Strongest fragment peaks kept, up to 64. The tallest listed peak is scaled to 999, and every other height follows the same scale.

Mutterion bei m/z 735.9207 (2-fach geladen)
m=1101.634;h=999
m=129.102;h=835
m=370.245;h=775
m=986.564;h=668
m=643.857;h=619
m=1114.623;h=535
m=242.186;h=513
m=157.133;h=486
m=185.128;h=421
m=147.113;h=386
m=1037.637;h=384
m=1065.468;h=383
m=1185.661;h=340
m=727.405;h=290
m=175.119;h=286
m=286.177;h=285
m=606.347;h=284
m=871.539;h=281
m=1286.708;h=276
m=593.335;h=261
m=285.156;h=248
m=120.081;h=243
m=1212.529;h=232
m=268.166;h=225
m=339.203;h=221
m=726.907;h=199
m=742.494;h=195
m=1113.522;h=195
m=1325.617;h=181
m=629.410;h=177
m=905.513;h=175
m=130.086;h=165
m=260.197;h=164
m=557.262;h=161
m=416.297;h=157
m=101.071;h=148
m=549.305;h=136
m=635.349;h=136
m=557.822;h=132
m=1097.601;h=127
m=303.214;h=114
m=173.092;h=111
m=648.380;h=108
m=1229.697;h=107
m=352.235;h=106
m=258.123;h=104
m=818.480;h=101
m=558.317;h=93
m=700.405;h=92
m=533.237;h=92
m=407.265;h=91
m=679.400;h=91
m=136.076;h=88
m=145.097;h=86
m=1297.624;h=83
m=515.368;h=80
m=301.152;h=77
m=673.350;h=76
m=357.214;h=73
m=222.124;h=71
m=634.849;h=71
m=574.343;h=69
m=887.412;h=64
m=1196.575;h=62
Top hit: ALTAQDELNVLKR 99%
Modified residues: none; Elemental formula: C63H111N19O21; Calculated monoisotopic mass: 1469.8202 Da; Mass error: +4.5 ppm; Bonds covered: 12 of 12; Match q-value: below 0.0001; Measured neutral mass: 1469.827 Da; Stretches of unproven order: none
Peak labels: 101.071 imm Q, 145.097 int. TA-CO, 157.133 a2+, 173.092 int. TA, 175.119 y1+, 185.128 b2+, 242.186 int. LK, 268.166 b3-H2O+, 286.177 b3+, 301.152 int. TAQ, 303.214 y2+, 339.203 b4-H2O+, 357.214 b4+, 416.297 y3+, 515.368 y4+, 549.305 y9-NH3++, 593.335 y10++, 629.410 y5+, 634.849 y11-H2O++, 635.349 y11-NH3++, 643.857 y11++, 700.405 y12++, 726.907 precursor-H2O++, 727.405 precursor-NH3++, 742.494 y6+, 871.539 y7+, 986.564 y8+, 1097.601 y9-NH3+, 1114.623 y9+, 1185.661 y10+, 1286.708 y11+
Likely also present: LYREEQMDFLK, 2+, precursor 736.37. Ions: 147.113 y1+, 260.197 y2+, 407.265 y3+, 1065.468 b8+, 1212.529 b9+, 1325.617 b10+

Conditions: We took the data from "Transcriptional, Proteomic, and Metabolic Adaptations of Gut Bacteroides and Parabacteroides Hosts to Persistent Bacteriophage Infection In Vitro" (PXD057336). Proteolysis was carried out with trypsin. The instrument was Orbitrap Exploris 480, and the fragmentation method was HCD.